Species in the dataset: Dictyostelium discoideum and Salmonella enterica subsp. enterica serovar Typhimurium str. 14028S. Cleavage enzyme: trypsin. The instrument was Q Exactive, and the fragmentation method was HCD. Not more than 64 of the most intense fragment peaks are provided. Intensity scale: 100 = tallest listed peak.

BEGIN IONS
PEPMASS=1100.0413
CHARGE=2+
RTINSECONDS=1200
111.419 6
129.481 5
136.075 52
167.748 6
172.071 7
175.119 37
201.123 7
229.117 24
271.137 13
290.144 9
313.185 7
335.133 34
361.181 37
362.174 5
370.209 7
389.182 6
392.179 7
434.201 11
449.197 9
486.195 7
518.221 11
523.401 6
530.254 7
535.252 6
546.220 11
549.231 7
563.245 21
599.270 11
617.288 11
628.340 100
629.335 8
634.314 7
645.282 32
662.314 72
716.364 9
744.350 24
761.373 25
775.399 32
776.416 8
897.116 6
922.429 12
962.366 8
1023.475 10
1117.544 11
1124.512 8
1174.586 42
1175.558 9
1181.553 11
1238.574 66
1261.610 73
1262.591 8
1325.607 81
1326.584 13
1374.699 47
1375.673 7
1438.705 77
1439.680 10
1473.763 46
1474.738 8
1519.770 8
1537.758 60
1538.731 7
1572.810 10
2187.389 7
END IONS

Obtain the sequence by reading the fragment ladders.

The precursor appears at m/z 1100.0413 with charge 2+; its neutral mass is 2198.068 Da.

y ladder, starting at 19.018 for water plus a proton, read from the C-terminus:
y1 175.119: +156.101 = R
y2 290.144: +115.025 = D
y3 361.181: +71.037 = A
y? 628.340: +267.159 = an unassigned stretch
y? 775.399: +147.059 = F
y? 922.429: +147.030 = M(+15.99)
y? 1023.475: +101.046 = T
y? 1124.512: +101.037 = T
y? 1181.553: +57.041 = G
y? 1238.574: +57.021 = G
y? 1325.607: +87.033 = S
y? 1438.705: +113.098 = L/I
y? 1537.758: +99.053 = V
Remainder from the last y ion to MH+: 661.32 = an unassigned stretch

Stepping through the b ions from the N-terminus, beginning from a proton (1.007):
b2 229.117: +228.110 = a mass that would fit D + L/I, or E + V, or M + P
b3 392.179: +163.062 = Y
b4 449.197: +57.018 = G
b5 563.245: +114.048 = N
b6 662.314: +99.069 = V
b7 761.373: +99.059 = V

Putting the steps together: {228.110}YGNVVLSGGTTM[+15.9949]F{267.159}ADR. This is not a full sequence. L = Leu or Ile.

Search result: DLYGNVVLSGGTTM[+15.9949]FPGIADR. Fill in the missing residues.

228.110 Da is DL, whose residues add up to 228.111.
267.159 Da is PGI, whose residues add up to 267.158.
The peptide's calculated mass is 2198.068 Da.

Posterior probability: 99%
Matched peaks:
136.075 imm(Y)
172.071 GN internal
175.119 y1
201.123 a2
229.117 b2
271.137 GNV internal
290.144 y2
313.185 NVV internal
335.133 YGN internal
361.181 y3
370.209 GNVV internal
392.179 b3
434.201 YGNV internal
449.197 b4
546.220 b5-NH3
563.245 b5
628.340 y6
634.314 a6
645.282 b6-NH3
662.314 b6
744.350 b7-NH3
761.373 b7
775.399 y7
922.429 y8
1023.475 y9
1124.512 y10
1181.553 y11
1238.574 y12
1261.610 y13-CH4SO
1325.607 y13
1374.699 y14-CH4SO
1438.705 y14
1473.763 y15-CH4SO
1519.770 y15-H2O
1537.758 y15